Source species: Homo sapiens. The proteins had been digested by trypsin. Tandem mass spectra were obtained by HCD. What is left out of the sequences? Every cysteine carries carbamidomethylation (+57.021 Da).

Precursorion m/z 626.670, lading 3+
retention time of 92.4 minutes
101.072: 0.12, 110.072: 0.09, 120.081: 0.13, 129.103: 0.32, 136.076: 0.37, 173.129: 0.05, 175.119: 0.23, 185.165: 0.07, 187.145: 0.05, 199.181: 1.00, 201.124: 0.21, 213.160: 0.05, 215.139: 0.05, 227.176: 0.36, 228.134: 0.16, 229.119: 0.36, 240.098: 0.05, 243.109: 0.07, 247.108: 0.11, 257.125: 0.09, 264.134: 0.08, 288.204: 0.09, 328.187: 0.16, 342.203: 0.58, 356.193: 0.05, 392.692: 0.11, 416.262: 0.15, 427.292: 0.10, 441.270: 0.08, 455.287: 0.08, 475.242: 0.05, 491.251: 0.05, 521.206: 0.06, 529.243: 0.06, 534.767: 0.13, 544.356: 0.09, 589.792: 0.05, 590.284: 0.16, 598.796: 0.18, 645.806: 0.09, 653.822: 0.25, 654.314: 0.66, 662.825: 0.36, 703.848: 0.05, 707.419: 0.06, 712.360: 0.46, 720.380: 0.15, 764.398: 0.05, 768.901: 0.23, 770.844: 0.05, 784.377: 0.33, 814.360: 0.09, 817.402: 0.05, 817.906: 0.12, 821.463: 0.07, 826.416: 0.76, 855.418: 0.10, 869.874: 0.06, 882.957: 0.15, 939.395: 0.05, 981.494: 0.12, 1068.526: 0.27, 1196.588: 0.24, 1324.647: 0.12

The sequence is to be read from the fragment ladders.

Precursor m/z 626.670 at 3+ works out to 1876.988 Da neutral mass.

In the y series, reading runs from the C-terminus and begins at water plus a proton (19.018):
y1 175.119: +156.101 = R
y2 288.204: +113.085 = L/I
y3 416.262: +128.058 = Q
y4 544.356: +128.094 = K
y5 707.419: +163.063 = Y
y6 821.463: +114.044 = N
y7 981.494: +160.031 = C(+57.02)
y8 1068.526: +87.032 = S
y9 1196.588: +128.062 = Q
y10 1324.647: +128.059 = Q
The last y ion falls 553.35 short of MH+, which corresponds to an open gap

b ladder as read from the N-terminus, with a proton (1.007) as the base:
b2 227.176: +226.169 = tentatively L/I + L/I
b3 342.203: +115.027 = D
b4 455.287: +113.084 = L/I

Joining the ladders at b 455.287 and y 1324.647: 99.07 = V

So far the sequence reads {226.169}DLVQQSCNYKQLR, with masses in place of the unread parts. L is written for L/I.

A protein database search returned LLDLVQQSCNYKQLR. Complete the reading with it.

LL weighs 226.168, for the gap of 226.169.
The whole peptide comes to 1876.983 Da, against 1876.988 measured.

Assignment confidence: almost certain
Fragment ions:
101.072 → Imm-Q
136.076 → Imm-Y
175.119 → y_1
185.165 → int LV-CO
199.181 → a_2
201.124 → int LD-CO
213.160 → int LV
227.176 → b_2
228.134 → int VQ
229.119 → int LD
257.125 → int QQ
288.204 → y_2
328.187 → int DLV
342.203 → b_3
356.193 → int VQQ
416.262 → y_3
427.292 → a_4
441.270 → int LDLV
455.287 → b_4
491.251 → y_7 2+
534.767 → y_8 2+
544.356 → y_4
589.792 → y_9-H2O 2+
590.284 → y_9-NH3 2+
598.796 → y_9 2+
653.822 → y_10-H2O 2+
654.314 → y_10-NH3 2+
662.825 → y_10 2+
703.848 → y_11-NH3 2+
707.419 → y_5
712.360 → y_11 2+
768.901 → y_12 2+
817.906 → y_13-NH3 2+
821.463 → y_6
826.416 → y_13 2+
882.957 → y_14 2+
981.494 → y_7
1068.526 → y_8
1196.588 → y_9
1324.647 → y_10